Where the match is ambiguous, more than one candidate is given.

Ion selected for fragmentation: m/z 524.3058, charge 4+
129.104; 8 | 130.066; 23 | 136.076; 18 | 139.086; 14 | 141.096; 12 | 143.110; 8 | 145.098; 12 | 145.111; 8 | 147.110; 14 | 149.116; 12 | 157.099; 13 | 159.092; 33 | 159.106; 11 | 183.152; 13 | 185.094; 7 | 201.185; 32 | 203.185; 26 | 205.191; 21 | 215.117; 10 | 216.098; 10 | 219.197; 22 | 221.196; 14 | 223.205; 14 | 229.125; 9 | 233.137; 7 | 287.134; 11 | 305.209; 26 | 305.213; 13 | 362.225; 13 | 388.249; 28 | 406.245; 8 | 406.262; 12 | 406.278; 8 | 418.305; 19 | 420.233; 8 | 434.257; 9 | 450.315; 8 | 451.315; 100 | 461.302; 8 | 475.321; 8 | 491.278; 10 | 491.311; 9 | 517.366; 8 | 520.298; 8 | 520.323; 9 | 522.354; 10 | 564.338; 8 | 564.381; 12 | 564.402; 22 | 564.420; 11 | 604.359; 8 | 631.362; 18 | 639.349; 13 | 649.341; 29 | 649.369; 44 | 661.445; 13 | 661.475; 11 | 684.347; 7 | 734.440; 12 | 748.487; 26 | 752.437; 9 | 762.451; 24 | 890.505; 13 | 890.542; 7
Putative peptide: (+304.21)-TWGLQATNAVSPLK(+304.21) (very strong, 99%)
PTMs: an iTRAQ 8-plex tag on the N-terminus and an iTRAQ 8-plex tag on K14
Molecular formula: C81[13C]14H156N24[15N]2O26
Matched intensity: 34%
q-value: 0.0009
Protein match: Ubiquinone biosynthesis monooxygenase COQ6, mitochondrial (COQ6, A0ABI8A7X2)
Peak labels: imm(W) (159.092), internal-ATN (287.134), tag ion (305.213), b1 (406.262), y1 (451.315), a2 (564.338), y2 (564.402), b3-H2O (631.362), b3 (649.369), y3 (661.445), y4 (748.487), b4 (762.451), b5 (890.505)

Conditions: Sample: Felis catus. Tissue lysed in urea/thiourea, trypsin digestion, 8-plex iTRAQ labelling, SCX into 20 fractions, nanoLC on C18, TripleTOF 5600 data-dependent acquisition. Digestion protease: trypsin. The data come from TripleTOF 5600.